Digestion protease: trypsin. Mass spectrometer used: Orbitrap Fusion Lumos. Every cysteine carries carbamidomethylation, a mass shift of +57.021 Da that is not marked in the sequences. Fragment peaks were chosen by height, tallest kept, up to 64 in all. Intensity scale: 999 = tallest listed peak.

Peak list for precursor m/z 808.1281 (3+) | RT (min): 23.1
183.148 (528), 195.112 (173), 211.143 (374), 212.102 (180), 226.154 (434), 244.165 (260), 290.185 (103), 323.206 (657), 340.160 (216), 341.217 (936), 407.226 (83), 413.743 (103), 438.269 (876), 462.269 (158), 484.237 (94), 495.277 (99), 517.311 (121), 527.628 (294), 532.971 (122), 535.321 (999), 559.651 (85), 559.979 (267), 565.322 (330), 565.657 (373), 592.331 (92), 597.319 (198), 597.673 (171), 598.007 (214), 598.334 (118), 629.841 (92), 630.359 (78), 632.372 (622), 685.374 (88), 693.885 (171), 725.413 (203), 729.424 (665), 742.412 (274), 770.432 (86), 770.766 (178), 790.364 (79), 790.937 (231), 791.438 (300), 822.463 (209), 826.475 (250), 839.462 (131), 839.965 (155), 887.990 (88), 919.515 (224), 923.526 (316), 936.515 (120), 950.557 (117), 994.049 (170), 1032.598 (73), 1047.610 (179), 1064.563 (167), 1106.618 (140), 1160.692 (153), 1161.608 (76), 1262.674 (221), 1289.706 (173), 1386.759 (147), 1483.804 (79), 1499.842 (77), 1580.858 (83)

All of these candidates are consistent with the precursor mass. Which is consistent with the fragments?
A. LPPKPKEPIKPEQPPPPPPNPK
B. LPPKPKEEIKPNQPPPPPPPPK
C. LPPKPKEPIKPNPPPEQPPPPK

The answer is B.

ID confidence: 0.99
Fragment ions: 183.148 [a2]; 195.112 [PP internal]; 211.143 [b2]; 212.102 [PN internal]; 226.154 [y2-H2O]; 244.165 [y2]; 290.185 [b3-H2O]; 323.206 [y3-H2O]; 340.160 [PNQ internal]; 341.217 [y3]; 413.743 [y8(2+)]; 438.269 [y4]; 462.269 [y9(2+)]; 484.237 [PKEE internal]; 535.321 [y5]; 597.319 [PKEEI internal]; 632.372 [y6]; 725.413 [PKEEIK internal]; 729.424 [y7]; 770.432 [y21(3+)]; 770.766 [y21(3+) M+1]; 826.475 [y8]; 919.515 [b8]; 923.526 [y9]; 936.515 [y17-H2O(2+)]; 994.049 [y18(2+)]; 1032.598 [b9]; 1106.618 [y20(2+)]; 1160.692 [b10]; 1262.674 [y12]; 1499.842 [b13]